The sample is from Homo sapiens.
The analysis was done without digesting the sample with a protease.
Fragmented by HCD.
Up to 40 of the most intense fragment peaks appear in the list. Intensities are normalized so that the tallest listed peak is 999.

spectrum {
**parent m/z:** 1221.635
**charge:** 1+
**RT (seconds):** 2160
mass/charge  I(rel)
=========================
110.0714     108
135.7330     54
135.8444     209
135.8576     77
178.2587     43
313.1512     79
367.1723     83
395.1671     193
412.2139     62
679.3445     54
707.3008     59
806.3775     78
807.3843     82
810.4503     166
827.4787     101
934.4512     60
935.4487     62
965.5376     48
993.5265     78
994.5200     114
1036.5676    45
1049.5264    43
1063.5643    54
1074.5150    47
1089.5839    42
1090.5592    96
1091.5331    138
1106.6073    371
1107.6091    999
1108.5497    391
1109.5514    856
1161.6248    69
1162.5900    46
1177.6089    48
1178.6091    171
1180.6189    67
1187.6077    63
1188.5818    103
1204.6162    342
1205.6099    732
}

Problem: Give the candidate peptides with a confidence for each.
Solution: DAAHPTNVQRL (confidence 0.99)

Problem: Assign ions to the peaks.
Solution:
110.07  immonium H
313.15  int(PTN)
367.17  a4
395.17  b4
707.30  b7
806.38  b8
810.45  y7-NH3
827.48  y7
934.45  b9
935.45  b9 isotope
1089.58  y10-NH3
1090.56  b10
1106.61  y10
1204.62  precursor-NH3